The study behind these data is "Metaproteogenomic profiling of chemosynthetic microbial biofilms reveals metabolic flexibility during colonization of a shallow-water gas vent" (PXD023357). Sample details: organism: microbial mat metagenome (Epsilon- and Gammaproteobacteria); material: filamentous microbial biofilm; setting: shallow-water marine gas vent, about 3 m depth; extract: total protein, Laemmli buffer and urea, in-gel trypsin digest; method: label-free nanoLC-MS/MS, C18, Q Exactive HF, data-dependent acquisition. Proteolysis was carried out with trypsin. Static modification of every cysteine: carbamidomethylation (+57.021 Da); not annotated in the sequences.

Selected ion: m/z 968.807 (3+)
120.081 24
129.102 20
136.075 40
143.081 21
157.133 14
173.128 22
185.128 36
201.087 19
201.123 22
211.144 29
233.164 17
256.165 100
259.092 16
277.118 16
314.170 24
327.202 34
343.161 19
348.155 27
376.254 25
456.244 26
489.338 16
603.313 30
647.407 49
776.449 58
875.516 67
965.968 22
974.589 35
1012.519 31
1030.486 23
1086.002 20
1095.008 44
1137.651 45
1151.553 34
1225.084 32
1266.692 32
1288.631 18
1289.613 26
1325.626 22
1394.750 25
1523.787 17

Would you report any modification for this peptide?
No reportable modification.

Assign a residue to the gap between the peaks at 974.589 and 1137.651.
The interval measures 163.062 and matches tyrosine (Y), residue mass 163.063.

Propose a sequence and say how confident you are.
AALAEFIEEYDEEQEYVVEGTITKK (99%)

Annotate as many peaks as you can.
* 376.25 = y3
* 489.34 = y4
* 647.41 = y6
* 776.45 = y7
* 875.52 = y8
* 974.59 = y9
* 1137.65 = y10
* 1266.69 = y11
* 1394.75 = y12
* 1523.79 = y13
* 965.97 = y16++
* 1030.49 = y17++
* 1095.01 = y18++
* 1151.55 = y19++
* 1225.08 = y20++
* 1289.61 = y21++
* 143.08 = b2
* 256.17 = b3
* 327.20 = b4
* 456.24 = b5
* 603.31 = b6
* 129.10 = y1-H2O
* 1086.00 = y18-H2O++
* 157.13 = int AL-CO
* 185.13 = int AL
* 201.09 = int AE
* 259.09 = int EE
* 277.12 = int EF
* 314.17 = int LAE
* 348.16 = int AEF
* 120.08 = immonium F
* 136.08 = immonium Y

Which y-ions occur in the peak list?
y3, y4, y6, y7, y8, y9, y10, y11, y12, y13, y16, y17, y18, y19, y20 and y21.

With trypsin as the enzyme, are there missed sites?
1, after K24.

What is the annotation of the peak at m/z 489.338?
mz=489.338; ion=y4; description=the last 4 residues (ITKK), charge 1+

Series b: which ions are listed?
b2, b3, b4, b5 and b6.